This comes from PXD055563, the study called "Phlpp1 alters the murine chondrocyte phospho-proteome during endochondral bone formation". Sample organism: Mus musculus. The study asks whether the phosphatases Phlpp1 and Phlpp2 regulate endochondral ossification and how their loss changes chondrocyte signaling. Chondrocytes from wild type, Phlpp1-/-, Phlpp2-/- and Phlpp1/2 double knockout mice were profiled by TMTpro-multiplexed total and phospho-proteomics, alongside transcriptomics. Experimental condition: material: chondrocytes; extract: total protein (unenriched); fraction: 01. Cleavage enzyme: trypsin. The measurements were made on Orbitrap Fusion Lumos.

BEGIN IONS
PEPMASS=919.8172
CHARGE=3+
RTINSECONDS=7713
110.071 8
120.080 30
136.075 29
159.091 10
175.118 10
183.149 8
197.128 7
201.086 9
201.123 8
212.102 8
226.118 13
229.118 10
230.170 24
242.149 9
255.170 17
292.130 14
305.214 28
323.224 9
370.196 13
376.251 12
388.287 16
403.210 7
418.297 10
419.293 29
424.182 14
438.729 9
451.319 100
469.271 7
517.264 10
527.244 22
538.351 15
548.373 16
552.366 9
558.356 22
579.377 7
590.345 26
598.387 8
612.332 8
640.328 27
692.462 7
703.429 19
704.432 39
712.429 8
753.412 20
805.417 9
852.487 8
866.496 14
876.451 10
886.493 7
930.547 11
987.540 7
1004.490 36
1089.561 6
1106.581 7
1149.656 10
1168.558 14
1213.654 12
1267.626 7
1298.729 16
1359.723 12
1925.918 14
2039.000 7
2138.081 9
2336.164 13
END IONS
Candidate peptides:
- [TMTpro]-AC[Trioxidation]LLIAEMSSAGSLATGNYTK[TMTpro]	0.40
- anything else	0.60
Peak assignments:
  451.319 y1
  136.075 Imm-Y
  305.214 cleaved tag
  640.328 b3
  527.244 b2
  753.412 b4
  866.496 b5
  376.251 b1
  552.366 y2
  612.332 a3
  886.493 y5
  987.540 y6